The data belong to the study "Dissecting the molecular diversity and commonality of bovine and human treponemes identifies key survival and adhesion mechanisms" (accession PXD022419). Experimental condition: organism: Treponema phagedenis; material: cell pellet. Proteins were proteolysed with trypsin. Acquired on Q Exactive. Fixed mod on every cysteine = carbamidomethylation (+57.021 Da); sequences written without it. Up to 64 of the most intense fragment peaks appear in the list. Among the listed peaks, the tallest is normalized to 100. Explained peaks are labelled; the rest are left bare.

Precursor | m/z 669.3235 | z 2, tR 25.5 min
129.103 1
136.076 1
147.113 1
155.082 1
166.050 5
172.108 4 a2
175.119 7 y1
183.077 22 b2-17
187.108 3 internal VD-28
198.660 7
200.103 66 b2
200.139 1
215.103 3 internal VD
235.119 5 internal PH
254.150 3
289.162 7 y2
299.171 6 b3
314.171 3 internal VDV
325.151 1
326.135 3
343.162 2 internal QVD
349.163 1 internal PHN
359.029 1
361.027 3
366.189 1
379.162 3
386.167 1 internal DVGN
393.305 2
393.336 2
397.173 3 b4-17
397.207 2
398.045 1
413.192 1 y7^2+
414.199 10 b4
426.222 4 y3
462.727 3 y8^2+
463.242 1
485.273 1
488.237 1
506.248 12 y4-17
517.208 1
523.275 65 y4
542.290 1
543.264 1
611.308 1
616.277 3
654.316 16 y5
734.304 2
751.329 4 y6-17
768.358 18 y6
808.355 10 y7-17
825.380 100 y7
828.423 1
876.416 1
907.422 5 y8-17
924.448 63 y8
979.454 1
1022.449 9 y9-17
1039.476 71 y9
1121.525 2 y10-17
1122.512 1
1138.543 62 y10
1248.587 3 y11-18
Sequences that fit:
1. AQVDVGNMPHNR | very strong
PTMs: none; Precursor error: +1.4 ppm; Matched intensity: 91%; Bonds covered: 10 of 11; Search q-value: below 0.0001; Observed mass: 1336.632 Da